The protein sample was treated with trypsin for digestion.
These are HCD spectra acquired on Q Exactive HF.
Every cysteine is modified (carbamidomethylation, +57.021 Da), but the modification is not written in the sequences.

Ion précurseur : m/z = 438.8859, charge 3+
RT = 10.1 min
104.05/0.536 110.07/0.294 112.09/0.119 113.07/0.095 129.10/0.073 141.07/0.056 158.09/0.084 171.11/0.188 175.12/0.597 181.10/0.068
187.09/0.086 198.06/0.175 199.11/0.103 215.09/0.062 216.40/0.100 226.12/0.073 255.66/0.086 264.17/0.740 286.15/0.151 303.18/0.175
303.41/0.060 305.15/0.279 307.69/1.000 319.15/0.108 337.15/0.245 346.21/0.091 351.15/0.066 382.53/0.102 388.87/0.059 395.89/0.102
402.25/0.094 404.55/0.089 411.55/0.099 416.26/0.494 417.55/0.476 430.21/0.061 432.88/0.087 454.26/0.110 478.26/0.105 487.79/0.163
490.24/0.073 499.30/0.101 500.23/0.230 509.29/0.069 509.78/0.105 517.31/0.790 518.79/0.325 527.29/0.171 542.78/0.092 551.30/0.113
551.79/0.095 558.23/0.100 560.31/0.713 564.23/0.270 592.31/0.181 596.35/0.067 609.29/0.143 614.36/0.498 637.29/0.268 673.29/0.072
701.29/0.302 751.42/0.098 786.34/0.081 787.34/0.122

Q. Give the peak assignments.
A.
y1	175.12
y2	303.18
y3	416.26
y4	517.31
y5	614.36
y5++	307.69
y6	751.42
y7++	454.26
y8++	518.79
y9++	592.31
b4	564.23
b5	701.29
b5++	351.15
y1-NH3	158.09
y2-NH3	286.15
y4-H2O	499.30
y5-H2O	596.35
y8-H2O++	509.78
y9-CH4SO++	560.31
b2-CH4SO	215.09
b4-CH4SO	500.23
b5-CH4SO	637.29
a5	673.29
precursor-CH4SO+++	417.55
precursor-H2O+++	432.88
PT-CO internal	171.11
PT-H2O internal	181.10
PT internal	199.11
immonium M	104.05
immonium H	110.07
immonium R-NH3	112.09

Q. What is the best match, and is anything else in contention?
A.
- MM[Oxidation]ERHPTIQR, probability 90%
- M[Oxidation]MERHPTIQR, probability 10%
The peaks do not settle the modification site.

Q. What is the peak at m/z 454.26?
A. m/z: 454.26 | Ion: y7++ | Description: the last 7 residues (RHPTIQR), charge 2+